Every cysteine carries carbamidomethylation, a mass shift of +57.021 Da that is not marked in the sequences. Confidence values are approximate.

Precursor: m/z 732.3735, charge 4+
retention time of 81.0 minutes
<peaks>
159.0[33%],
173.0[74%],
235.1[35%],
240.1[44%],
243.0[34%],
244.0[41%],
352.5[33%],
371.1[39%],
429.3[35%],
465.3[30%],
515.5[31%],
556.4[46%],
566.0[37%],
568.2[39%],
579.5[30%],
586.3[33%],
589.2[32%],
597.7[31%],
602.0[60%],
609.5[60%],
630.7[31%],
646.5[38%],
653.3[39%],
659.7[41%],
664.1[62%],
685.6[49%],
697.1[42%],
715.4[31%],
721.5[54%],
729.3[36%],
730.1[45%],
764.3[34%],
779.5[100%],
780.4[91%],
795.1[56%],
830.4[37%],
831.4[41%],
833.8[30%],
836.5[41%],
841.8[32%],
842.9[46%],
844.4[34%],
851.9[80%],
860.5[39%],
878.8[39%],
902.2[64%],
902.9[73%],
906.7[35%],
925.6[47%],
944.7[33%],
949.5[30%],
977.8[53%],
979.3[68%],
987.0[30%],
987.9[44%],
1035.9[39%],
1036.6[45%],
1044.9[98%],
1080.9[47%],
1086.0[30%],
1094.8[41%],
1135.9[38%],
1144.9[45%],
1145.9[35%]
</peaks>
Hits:
1. ASVM(+15.99)SFTVDGLTNEAVAHHLDSLGIAVR (0.99)
PTMs: oxidation on M4
Chemical formula: C126H204N36O42S
Mass error: -0.2 ppm
Residues the ladder does not order: A1-S2, V3-F6, T7-V8, G10-L11, N13-E14, A15-L20, S22-L23, G24-R28
Annotation:
| m/z | ion |
|---|---|
| 159.0 | b2 |
| 515.5 | y5 |
| 568.2 | y16^3 |
| 715.4 | y7 |
| 730.1 | y14^2 |
| 830.4 | y8 |
| 851.9 | y16^2 |
| 902.2 | y17^2 |
| 987.0 | y19^2 |
| 1044.9 | y20^2 |
| 1144.9 | y22^2 |

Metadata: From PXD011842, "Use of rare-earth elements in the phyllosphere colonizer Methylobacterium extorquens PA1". The biological source of the sample is Methylorubrum extorquens PA1. Sample conditions: strain: PA1; material: bacterial cells. Digestion was done with trypsin. Which instrument and fragmentation? Orbitrap Fusion and HCD. MS2 resolution: low (0.5 m/z tolerance).